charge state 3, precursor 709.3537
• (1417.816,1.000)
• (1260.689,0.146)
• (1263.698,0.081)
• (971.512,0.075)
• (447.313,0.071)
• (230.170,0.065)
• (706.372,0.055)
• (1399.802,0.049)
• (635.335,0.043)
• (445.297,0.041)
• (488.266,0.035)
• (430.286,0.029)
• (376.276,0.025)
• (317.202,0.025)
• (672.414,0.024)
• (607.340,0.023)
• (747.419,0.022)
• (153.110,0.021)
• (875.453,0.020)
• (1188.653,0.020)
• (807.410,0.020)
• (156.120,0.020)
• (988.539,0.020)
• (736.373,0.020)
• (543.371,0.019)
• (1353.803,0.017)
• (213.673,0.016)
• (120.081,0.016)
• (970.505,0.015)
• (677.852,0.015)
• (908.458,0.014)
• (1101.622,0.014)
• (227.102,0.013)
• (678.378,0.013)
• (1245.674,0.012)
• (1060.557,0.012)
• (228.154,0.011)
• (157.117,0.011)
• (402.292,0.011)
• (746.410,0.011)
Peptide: (tmt)-GSNFAPETGQTAGQFQTR
Reliability: probable
Modifications: a TMT 6/10/11-plex tag on the N-terminus | Molecular formula: C88[13C]4H141N26[15N]O31 | Calculated monoisotopic mass: 2125.0391 Da | Precursor error: +0.1 ppm | Bond coverage: 6 of 17 | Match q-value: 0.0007 | Organism: Homo sapiens | Observed mass: 2125.039 Da
Fragment matches: y6 736.373, y7 807.410, y8 908.458, b3 488.266, b4 635.335, b5 706.372, a4 607.340, a5 678.378, F immonium 120.081, whole tag 230.170

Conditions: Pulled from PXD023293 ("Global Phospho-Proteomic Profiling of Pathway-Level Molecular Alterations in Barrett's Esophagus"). This one is from Homo sapiens. The sample: material: esophageal biopsy; multiplexed: Barrett's esophagus, paired adjacent normal and non-Barrett's control biopsies. The proteins were cleaved with trypsin. Analysis was carried out on Q Exactive HF-X. Fragments with a clear isotope pattern were recalculated as singly charged ions.